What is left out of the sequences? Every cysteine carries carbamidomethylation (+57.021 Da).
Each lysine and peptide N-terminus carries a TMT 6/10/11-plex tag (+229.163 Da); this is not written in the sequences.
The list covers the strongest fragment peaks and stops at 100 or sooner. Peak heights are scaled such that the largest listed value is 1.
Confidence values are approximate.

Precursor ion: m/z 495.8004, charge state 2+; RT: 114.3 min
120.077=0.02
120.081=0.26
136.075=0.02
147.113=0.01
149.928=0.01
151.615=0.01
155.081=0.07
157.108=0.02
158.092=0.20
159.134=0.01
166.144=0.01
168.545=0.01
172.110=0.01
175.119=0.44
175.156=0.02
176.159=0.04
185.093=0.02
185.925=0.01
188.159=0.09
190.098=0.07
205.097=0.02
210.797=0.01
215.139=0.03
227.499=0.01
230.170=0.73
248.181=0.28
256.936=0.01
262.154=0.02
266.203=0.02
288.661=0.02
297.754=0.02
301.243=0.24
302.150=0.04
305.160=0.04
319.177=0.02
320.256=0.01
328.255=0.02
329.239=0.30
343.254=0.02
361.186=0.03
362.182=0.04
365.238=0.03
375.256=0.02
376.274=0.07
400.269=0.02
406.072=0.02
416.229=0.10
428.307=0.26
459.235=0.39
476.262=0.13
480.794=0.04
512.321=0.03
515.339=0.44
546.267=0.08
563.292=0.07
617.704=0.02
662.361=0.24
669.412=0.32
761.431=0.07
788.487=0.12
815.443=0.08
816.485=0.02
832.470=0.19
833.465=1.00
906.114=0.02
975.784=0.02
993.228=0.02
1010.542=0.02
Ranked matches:
- VVSPGFR: 90%
Molecular formula: C43[13C]4H76N11[15N]O11
Theoretical neutral mass: 989.5861 Da
Precursor mass error: +0.1 ppm
Matched intensity: 63%
Bond coverage: 5 of 6
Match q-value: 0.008
Residues the ladder does not order: P4-G5
Fragment ions: whole tag at 230.170, b3 at 515.339, y1 at 175.119, y4-17 at 459.235, b5 at 669.412, b1 at 329.239, imm F at 120.081, b2 at 428.307, y6 at 662.361, a1 at 301.243, y1-17 at 158.092, y4 at 476.262, a6 at 788.487, y5-17 at 546.267, y5 at 563.292, internal PG at 155.081, y2-17 at 305.160, y3-17 at 362.182, internal PGF at 302.150, b6 at 816.485, internal GF at 205.097, y1-18 at 157.108, internal SP at 185.093

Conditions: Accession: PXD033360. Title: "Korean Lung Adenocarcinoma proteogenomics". The biological source of the sample is Homo sapiens. Sample conditions: material: lung tissue; clinical group: never-smoker lung adenocarcinoma without EGFR or ALK alteration; extract: tryptic peptides, high-pH reversed-phase fraction, global proteome; fraction: 10. The digesting enzyme was trypsin. For these measurements the instrument was Q Exactive and fragmentation was done by HCD.